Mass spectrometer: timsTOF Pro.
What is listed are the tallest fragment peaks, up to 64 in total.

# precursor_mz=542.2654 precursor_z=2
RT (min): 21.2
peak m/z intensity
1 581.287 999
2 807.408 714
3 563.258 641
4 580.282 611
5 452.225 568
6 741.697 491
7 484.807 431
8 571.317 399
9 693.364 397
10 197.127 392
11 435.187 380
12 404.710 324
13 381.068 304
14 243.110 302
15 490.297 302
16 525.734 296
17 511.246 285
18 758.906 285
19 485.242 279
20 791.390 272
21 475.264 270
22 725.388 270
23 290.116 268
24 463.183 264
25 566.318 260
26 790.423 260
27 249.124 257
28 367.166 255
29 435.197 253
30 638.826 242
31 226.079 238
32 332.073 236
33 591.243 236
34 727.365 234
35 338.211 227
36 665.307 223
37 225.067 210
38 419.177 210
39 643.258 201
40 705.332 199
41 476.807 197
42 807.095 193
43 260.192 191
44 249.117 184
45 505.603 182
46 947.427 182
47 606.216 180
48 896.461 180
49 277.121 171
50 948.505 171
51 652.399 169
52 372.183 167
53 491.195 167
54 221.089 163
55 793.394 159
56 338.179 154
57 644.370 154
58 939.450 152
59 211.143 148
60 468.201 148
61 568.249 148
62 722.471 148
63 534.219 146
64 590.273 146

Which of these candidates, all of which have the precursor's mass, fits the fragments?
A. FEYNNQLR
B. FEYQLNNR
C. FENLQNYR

C, sequence FENLQNYR. Matched fragment ions of the b and y series: 2 for A, 3 for B and 6 for C.

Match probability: 99%
Interpreted peaks:
338.179  y2
452.225  y3
580.282  y4
693.364  y5
807.408  y6
277.121  b2
435.197  y3-NH3
563.258  y4-NH3
249.124  a2